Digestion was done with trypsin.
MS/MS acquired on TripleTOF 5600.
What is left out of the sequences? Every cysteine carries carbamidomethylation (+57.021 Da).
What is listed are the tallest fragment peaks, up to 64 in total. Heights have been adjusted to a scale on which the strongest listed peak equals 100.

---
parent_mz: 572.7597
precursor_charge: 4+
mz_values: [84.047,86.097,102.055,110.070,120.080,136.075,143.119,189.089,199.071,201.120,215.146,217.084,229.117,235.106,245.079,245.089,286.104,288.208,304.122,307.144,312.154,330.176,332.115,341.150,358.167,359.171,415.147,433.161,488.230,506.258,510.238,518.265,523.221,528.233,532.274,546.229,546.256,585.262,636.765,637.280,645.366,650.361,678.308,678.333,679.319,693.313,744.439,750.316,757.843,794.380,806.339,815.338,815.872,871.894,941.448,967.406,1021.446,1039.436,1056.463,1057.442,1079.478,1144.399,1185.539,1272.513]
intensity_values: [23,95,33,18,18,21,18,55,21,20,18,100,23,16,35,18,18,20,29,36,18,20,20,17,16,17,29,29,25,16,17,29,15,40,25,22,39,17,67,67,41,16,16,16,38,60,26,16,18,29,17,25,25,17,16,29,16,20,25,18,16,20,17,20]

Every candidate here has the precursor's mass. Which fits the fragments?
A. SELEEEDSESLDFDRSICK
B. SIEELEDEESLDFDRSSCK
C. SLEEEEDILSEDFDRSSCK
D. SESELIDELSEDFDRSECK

Pick D, SESELIDELSEDFDRSECK. Count of matched b and y ions: 2 for A, 2 for B, 2 for C and 10 for D.

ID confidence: near certain, 99%
Ion assignments: 307.144 y2, 523.221 y4, 679.319 y5, 1056.463 y8, 1272.513 y10, 636.765 y10^2, 693.313 y11^2, 757.843 y12^2, 815.338 y13^2, 871.894 y14^2, 217.084 b2, 433.161 b4, 1039.436 y8-17, 806.339 y13-18^2, 199.071 b2-18, 286.104 b3-18, 415.147 b4-18, 528.233 b5-18, 189.089 a2, 229.117 internal ID, 245.079 internal DE, 359.171 internal DRS, 86.097 L/I immonium, 102.055 E immonium, 120.080 F immonium